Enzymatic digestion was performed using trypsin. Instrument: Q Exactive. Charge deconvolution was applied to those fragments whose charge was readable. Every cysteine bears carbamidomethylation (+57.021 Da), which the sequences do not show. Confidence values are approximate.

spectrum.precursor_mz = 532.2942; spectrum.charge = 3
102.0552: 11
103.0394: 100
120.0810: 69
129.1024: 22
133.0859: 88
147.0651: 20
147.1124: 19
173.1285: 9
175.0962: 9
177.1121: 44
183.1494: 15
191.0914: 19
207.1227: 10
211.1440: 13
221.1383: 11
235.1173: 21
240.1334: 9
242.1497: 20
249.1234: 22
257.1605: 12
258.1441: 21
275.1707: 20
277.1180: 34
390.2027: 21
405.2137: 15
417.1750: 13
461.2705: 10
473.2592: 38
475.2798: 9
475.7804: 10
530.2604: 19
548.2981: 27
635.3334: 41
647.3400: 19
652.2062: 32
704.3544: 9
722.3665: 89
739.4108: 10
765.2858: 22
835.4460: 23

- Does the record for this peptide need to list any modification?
  Negative.

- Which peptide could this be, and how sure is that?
  FELVSALLSSSSVQK [firm]

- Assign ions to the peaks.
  [(147.1124, "y1"), (275.1707, "y2"), (461.2705, "y4"), (548.2981, "y5"), (635.3334, "y6"), (722.3665, "y7"), (835.4460, "y8"), (277.1180, "b2"), (390.2027, "b3"), (647.3400, "b6"), (129.1024, "y1-H2O"), (257.1605, "y2-H2O"), (258.1441, "y2-NH3"), (704.3544, "y7-H2O"), (249.1234, "a2"), (102.0552, "immonium E"), (120.0810, "immonium F")]

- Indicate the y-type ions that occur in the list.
  y1, y2, y4, y5, y6, y7 and y8.

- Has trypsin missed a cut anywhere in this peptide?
  No site was missed.